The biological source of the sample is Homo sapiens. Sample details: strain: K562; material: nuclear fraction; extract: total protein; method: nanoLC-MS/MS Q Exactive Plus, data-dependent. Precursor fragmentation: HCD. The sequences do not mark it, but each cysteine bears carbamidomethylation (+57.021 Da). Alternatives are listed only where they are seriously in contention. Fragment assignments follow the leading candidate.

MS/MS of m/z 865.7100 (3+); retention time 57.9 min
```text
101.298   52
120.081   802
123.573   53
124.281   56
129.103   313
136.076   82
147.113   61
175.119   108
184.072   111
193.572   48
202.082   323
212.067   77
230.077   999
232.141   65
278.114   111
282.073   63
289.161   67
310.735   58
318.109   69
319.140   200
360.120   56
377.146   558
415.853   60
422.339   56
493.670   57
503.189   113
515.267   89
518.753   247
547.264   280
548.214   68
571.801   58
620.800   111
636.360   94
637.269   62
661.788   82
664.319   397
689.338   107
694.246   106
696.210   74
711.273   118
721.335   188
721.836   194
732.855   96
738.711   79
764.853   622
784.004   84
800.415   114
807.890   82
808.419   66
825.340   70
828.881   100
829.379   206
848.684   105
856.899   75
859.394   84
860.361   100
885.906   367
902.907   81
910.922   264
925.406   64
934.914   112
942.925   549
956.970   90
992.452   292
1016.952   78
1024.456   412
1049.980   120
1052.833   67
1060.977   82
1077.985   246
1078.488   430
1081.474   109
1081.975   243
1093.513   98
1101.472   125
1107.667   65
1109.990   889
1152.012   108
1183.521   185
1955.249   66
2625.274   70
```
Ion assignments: imm(F) (120.081) | imm(Y) (136.076) | y1 (175.119) | a2 (202.082) | b2-18 (212.067) | b2 (230.077) | y2 (232.141) | int(NY) (278.114) | y3 (289.161) | int(FGN) (319.140) | b3-17 (360.120) | b3 (377.146) | y11-64^2 (515.267) | y10^2 (518.753) | y11^2 (547.264) | b5 (548.214) | y12^2 (620.800) | y7 (664.319) | y14-64^2 (689.338) | b6-17 (694.246) | b6 (711.273) | y14^2 (721.335) | y14^2 M+1 (721.836) | y15-64^2 (732.855) | y15^2 (764.853) | y16^2 (828.881) | y17^2 (885.906) | y18-64^2 (910.922) | y18^2 (942.925) | y19-64^2 (992.452) | y19^2 (1024.456) | y21-64^2 (1077.985) | y21-64^2 M+1 (1078.488) | y20^2 (1081.474) | y20^2 M+1 (1081.975) | y11 (1093.513) | y21-17^2 (1101.472) | y21^2 (1109.990) | y22^2 (1183.521)
Sequence: NDFGNYNNQSSNFGPM[+15.9949]KGGNFGGR
Conf.: very high, 99%
Alternatives: n/a
PTMs: oxidation on M16 | Elemental formula: C109H155N35O38S | Mass error: +3.4 ppm | Bond coverage: 16 of 23 | Observed mass: 2594.108 Da | Order not fixed by the main ion series: N1-D2, S11-N12, P15-K17, G18-F21